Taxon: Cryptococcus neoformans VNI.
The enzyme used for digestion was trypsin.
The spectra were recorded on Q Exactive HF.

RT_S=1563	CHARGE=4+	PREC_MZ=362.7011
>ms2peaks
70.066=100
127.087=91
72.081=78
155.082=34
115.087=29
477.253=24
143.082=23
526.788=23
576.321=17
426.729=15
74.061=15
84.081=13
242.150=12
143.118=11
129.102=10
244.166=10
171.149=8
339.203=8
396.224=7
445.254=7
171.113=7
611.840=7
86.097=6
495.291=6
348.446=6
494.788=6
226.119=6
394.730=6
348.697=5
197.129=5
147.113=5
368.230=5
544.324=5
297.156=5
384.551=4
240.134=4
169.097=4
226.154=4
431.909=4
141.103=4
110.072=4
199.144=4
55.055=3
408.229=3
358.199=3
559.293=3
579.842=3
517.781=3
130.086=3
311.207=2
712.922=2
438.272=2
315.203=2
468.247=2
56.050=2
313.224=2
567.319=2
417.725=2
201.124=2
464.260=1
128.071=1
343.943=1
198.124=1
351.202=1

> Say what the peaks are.
y1 (147.11); y1++ (74.06); y2 (244.17); y3 (315.20); y5 (559.29); y6++ (358.20); y7++ (426.73); y8++ (477.25); y9++ (526.79); y10++ (576.32); y10+++ (384.55); y11++ (611.84); y11+++ (408.23); y12+++ (431.91); y13+++ (464.26); y13++++ (348.45); b2 (155.08); b3 (226.12); b4 (297.16); b5 (396.22); b6 (495.29); b9++ (445.25); y1-H2O (129.10); y1-NH3 (130.09); y2-H2O (226.15); y7-CH4SO++ (394.73); y8-H2O++ (468.25); y9-CH4SO++ (494.79); y9-H2O++ (517.78); y10-CH4SO++ (544.32); y10-H2O++ (567.32); y11-CH4SO++ (579.84); a2 (127.09); a3 (198.12); a5 (368.23); int(AA-CO) (115.09); int(PA-CO) (141.10); int(AA) (143.08); int(AV-CO) (143.12); int(PA) (169.10); int(AV) (171.11); int(VV-CO) (171.15); int(VV) (199.14); int(VT) (201.12); int(PAA) (240.13); int(AAV) (242.15); int(PAAV) (339.20); int(PAAVV) (438.27); imm(P) (70.07); imm(V) (72.08); imm(K-NH3) (84.08); imm(H) (110.07); y13++++ 13C (348.70)

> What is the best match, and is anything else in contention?
GPAAVVTHRPM[+15.9949]APK (99%)